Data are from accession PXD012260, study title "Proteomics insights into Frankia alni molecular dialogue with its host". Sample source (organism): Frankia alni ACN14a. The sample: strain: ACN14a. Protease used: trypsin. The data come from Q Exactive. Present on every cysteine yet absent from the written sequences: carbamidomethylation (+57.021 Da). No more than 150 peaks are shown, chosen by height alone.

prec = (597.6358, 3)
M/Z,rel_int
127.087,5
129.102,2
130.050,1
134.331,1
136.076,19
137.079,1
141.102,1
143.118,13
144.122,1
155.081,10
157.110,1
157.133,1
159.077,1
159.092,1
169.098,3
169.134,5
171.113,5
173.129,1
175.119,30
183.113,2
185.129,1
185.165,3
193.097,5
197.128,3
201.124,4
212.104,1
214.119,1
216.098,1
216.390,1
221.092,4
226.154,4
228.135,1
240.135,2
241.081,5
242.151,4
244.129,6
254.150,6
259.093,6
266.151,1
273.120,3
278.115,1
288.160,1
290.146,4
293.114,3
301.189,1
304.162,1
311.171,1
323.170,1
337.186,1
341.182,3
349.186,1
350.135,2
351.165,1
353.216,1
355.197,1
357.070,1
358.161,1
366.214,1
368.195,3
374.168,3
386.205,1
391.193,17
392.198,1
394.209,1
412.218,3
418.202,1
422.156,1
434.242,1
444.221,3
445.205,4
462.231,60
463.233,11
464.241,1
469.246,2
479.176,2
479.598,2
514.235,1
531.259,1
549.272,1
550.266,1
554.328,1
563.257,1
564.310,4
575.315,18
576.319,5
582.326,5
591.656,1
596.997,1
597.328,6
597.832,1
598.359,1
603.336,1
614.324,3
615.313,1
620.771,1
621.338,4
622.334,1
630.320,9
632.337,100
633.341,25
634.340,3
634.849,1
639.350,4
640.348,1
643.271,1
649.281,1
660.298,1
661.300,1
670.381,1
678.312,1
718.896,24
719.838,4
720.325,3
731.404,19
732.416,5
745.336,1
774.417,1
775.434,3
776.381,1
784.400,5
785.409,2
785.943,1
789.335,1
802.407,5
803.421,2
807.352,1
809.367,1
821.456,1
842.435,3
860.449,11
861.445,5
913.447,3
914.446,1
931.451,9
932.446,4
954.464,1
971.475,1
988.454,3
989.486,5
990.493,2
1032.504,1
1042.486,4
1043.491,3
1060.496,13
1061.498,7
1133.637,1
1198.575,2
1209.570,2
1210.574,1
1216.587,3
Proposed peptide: GPVSAGLGYEEVGIATDR (almost certain, 99%)
Modified residues: none | Calculated mass: 1789.8846 Da | Intensity explained: 79% | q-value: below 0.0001 | Source protein: Dihydrolipoyl dehydrogenase (lpdA, Q0RFF4) | Protein positions: 268-285 | Taxon: Frankia alni
Assigned peaks: 127.09 (a2) | 136.08 (imm. Y) | 137.08 (imm. Y+i) | 143.12 (int GL-CO) | 144.12 (int GL-CO+i) | 155.08 (b2) | 157.11 (y1-H2O) | 157.13 (int IA-CO) | 159.08 (int SA) | 169.13 (int PV-CO) | 171.11 (int GL) | 175.12 (y1) | 185.13 (int IA) | 193.10 (int GY-CO) | 197.13 (int PV) | 216.10 (int SAG) | 221.09 (int GY) | 226.15 (a3) | 228.14 (int GLG) | 241.08 (int EE-H2O) | 242.15 (int AGL) | 254.15 (b3) | 259.09 (int EE) | 273.12 (y2-NH3) | 288.16 (y5^2) | 290.15 (y2) | 293.11 (int YE) | 323.17 (b4-H2O) | 341.18 (b4) | 350.14 (int GYE) | 355.20 (int PVSA) | 358.16 (int EEV) | 374.17 (y3-NH3) | 391.19 (y3) | 392.20 (y3+i) | 394.21 (b5-H2O) | 412.22 (b5) | 422.16 (int YEE) | 444.22 (y4-H2O) | 445.21 (y4-NH3) | 462.23 (y4) | 463.23 (y4+i) | 479.18 (int GYEE) | 554.33 (a7) | 564.31 (b7-H2O) | 575.32 (y5) | 576.32 (y5+i) | 582.33 (b7) | 614.32 (y6-H2O) | 615.31 (y6-NH3) | 621.34 (b8-H2O) | 632.34 (y6) | 633.34 (y6+i) | 634.34 (y6+2i) | 639.35 (b8) | 640.35 (b8+i) | 731.40 (y7) | 774.42 (a9) | 784.40 (b9-H2O) | 785.41 (b9-H2O+i) | 802.41 (b9) | 842.44 (y8-H2O) | 860.45 (y8) | 861.45 (y8+i) | 913.45 (b10-H2O) | 914.45 (b10-H2O+i) | 931.45 (b10) | 971.48 (y9-H2O) | 989.49 (y9) | 990.49 (y9+i) | 1032.50 (a11) | 1042.49 (b11-H2O) | 1043.49 (b11-H2O+i) | 1060.50 (b11) | 1061.50 (b11+i) | 1198.58 (b13-H2O) | 1209.57 (y11) | 1210.57 (y11+i) | 1216.59 (b13)